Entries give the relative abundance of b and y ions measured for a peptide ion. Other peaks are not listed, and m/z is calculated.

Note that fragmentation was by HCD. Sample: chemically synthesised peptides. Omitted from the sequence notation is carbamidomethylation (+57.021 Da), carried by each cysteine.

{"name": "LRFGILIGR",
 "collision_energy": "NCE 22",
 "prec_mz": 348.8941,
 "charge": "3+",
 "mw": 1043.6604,
 "mz": [700.450, 587.366, 474.282, 466.295, 458.309, 350.729, 345.224, 294.187, 270.192, 237.645, 232.140, 229.658, 175.119, 173.116],
 "RelativeIntensity": [28, 88, 36, 2, 45, 3, 100, 2, 3, 2, 48, 16, 5, 8],
 "assignment": ["b6", "b5", "b4", "y8++", "y4", "b6++", "y3", "b5++", "b2", "b4++", "y2", "y4++", "y1", "y3++"]}

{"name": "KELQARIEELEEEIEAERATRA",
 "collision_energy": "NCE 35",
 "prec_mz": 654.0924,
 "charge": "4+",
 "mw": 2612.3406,
 "mz": [944.468, 887.926, 829.089, 823.405, 799.407, 786.075, 774.422, 758.884, 756.389, 748.380, 734.886, 705.694, 702.342, 682.015, 670.364, 637.820, 605.843, 573.299, 549.301, 508.778, 484.780, 452.236, 418.241, 387.714, 371.229, 363.716, 352.196, 287.675, 258.145],
 "RelativeIntensity": [5, 4, 100, 20, 8, 84, 2, 11, 2, 26, 4, 15, 15, 6, 4, 19, 4, 14, 6, 18, 2, 2, 4, 20, 4, 2, 4, 11, 7],
 "assignment": ["y16++", "y15++", "y21+++", "y14++", "b13++", "y20+++", "y7", "y13++", "b19+++", "y19+++", "b12++", "y18+++", "y12++", "y17+++", "b11++", "y11++", "b10++", "y10++", "b9++", "y9++", "b8++", "y8++", "y4", "y7++", "b3", "b6++", "y6++", "y5++", "b2"]}

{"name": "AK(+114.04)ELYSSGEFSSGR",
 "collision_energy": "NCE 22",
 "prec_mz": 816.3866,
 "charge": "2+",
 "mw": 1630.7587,
 "mz": [1318.591, 1226.569, 1189.548, 1079.500, 1076.464, 950.458, 913.401, 893.436, 826.369, 806.404, 780.868, 739.337, 719.372, 682.315, 556.309, 553.273, 443.225, 406.204, 319.172, 314.182],
 "RelativeIntensity": [70, 12, 49, 9, 76, 6, 100, 13, 34, 19, 16, 24, 52, 7, 42, 18, 29, 16, 10, 33],
 "assignment": ["y12", "b10", "y11", "b9", "y10", "b8", "y9", "b7", "y8", "b6", "y13++", "y7", "b5", "y6", "b4", "y5", "b3", "y4", "y3", "b2"]}

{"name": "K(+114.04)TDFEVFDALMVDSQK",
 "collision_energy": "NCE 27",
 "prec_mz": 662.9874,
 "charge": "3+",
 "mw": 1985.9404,
 "mz": [1280.616, 1167.532, 1153.556, 1096.495, 1006.487, 981.468, 891.460, 834.399, 820.423, 735.331, 707.339, 584.269, 576.299, 548.751, 491.237, 477.230, 417.703, 410.715, 362.203, 354.173, 344.193, 147.113],
 "RelativeIntensity": [10, 34, 9, 14, 28, 9, 22, 65, 44, 35, 100, 19, 57, 17, 4, 22, 4, 7, 10, 6, 5, 9],
 "assignment": ["b10", "b9", "y10", "b8", "y9", "b7", "y8", "b6", "y7", "b5", "y6", "b9++", "y5", "b8++", "b7++", "y4", "b6++", "y7++", "y3", "y6++", "b2", "y1"]}

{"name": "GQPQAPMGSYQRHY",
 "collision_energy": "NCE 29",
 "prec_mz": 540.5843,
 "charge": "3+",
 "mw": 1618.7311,
 "mz": [1209.547, 1138.510, 1041.457, 910.417, 853.395, 767.350, 766.363, 717.833, 669.306, 605.277, 603.300, 569.759, 521.232, 475.241, 455.712, 427.201, 383.685, 319.140, 186.087, 182.081],
 "RelativeIntensity": [13, 28, 3, 8, 2, 2, 3, 100, 14, 46, 5, 40, 2, 3, 3, 3, 2, 3, 37, 23],
 "assignment": ["y10", "y9", "y8", "y7", "y6", "b8", "y5", "y12++", "y11++", "y10++", "y4", "y9++", "y8++", "y3", "y7++", "y6++", "y5++", "y2", "b2", "y1"]}

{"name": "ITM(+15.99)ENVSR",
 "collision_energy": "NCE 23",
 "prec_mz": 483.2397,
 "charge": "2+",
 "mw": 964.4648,
 "mz": [852.388, 751.340, 704.328, 604.305, 491.217, 475.262, 426.698, 376.174, 362.174, 361.219, 262.151, 215.139, 175.119],
 "RelativeIntensity": [50, 90, 3, 36, 3, 15, 100, 37, 4, 4, 15, 40, 3],
 "assignment": ["y7", "y6", "b6", "y5", "b4", "y4", "y7++", "y6++", "b3", "y3", "y2", "b2", "y1"]}

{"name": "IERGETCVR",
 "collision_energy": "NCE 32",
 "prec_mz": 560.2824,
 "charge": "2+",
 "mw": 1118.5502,
 "mz": [945.446, 846.377, 721.330, 686.347, 664.308, 585.299, 535.266, 503.740, 439.219, 399.235, 274.187, 243.134, 175.119],
 "RelativeIntensity": [23, 32, 47, 9, 9, 20, 23, 11, 100, 16, 7, 16, 60],
 "assignment": ["b8", "b7", "y6", "b6", "y5", "b5", "y4", "y8++", "y7++", "b3", "y2", "b2", "y1"]}

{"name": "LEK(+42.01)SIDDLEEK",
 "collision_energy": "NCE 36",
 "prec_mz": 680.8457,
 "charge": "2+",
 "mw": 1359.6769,
 "mz": [1247.600, 1118.558, 1085.536, 948.452, 861.420, 843.409, 748.336, 633.309, 559.782, 518.282, 500.271, 413.239, 405.198, 276.155, 243.134, 147.113],
 "RelativeIntensity": [6, 36, 4, 100, 41, 7, 63, 36, 3, 34, 7, 37, 20, 48, 42, 46],
 "assignment": ["y10", "y9", "b9", "y8", "y7", "b7", "y6", "y5", "y9++", "y4", "b4", "b3", "y3", "y2", "b2", "y1"]}

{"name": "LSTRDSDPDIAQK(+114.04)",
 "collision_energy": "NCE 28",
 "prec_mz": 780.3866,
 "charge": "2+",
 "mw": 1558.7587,
 "mz": [1299.618, 1171.559, 1100.522, 987.438, 785.415, 775.358, 660.331, 586.283, 573.336, 550.765, 460.251, 389.214, 261.156],
 "RelativeIntensity": [66, 88, 76, 70, 38, 100, 5, 8, 12, 5, 54, 37, 91],
 "assignment": ["b12", "b11", "b10", "b9", "y6", "b7", "b6", "b11++", "y4", "b10++", "y3", "y2", "y1"]}

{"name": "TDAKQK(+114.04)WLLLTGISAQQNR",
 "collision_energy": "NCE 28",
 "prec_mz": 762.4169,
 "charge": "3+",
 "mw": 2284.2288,
 "mz": [1200.670, 1198.658, 1087.585, 1085.574, 974.501, 972.490, 873.454, 835.467, 816.432, 791.951, 786.410, 735.409, 706.898, 703.348, 656.375, 616.316, 600.838, 599.833, 545.279, 544.296, 543.291, 487.754, 486.749, 417.220, 416.214, 289.162, 288.119, 217.082, 175.119],
 "RelativeIntensity": [15, 14, 39, 15, 100, 10, 87, 4, 28, 9, 8, 15, 13, 93, 24, 33, 5, 31, 19, 7, 22, 8, 4, 7, 4, 5, 4, 24, 9],
 "assignment": ["y11", "b9", "y10", "b8", "y9", "b7", "y8", "b14++", "y7", "b13++", "b6", "b12++", "b11++", "y6", "b10++", "y5", "y11++", "b9++", "y4", "y10++", "b8++", "y9++", "b7++", "y3", "b4", "y2", "b3", "b2", "y1"]}

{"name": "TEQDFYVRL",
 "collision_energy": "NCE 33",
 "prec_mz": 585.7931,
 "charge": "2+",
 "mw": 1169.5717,
 "mz": [1069.531, 940.489, 812.430, 697.403, 550.335, 474.183, 470.748, 387.271, 359.156, 349.205, 288.203, 231.098, 132.102],
 "RelativeIntensity": [6, 100, 71, 60, 45, 6, 2, 27, 5, 2, 24, 40, 1],
 "assignment": ["y8", "y7", "y6", "y5", "y4", "b4", "y7++", "y3", "b3", "y5++", "y2", "b2", "y1"]}

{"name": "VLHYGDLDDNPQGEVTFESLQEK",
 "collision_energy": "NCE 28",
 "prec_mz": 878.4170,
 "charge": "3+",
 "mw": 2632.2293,
 "mz": [1553.687, 1491.733, 1394.680, 1367.623, 1266.621, 1239.564, 1209.600, 1142.511, 1115.519, 1080.557, 1028.468, 981.489, 913.441, 880.441, 826.881, 798.414, 777.347, 746.370, 733.373, 712.826, 685.330, 684.315, 620.286, 604.330, 571.759, 517.298, 514.738, 513.282, 404.214, 350.219, 276.155, 147.113],
 "RelativeIntensity": [5, 5, 4, 6, 64, 3, 13, 100, 6, 39, 26, 88, 11, 43, 4, 14, 9, 45, 33, 8, 11, 5, 12, 32, 7, 9, 5, 11, 13, 26, 11, 8],
 "assignment": ["b14", "y13", "y12", "b12", "y11", "b11", "y10", "b10", "b20++", "y9", "b9", "y8", "b8", "y7", "b15++", "b7", "b14++", "y13++", "y6", "b13++", "b6", "b12++", "b11++", "y5", "b10++", "y4", "b9++", "b4", "y3", "b3", "y2", "y1"]}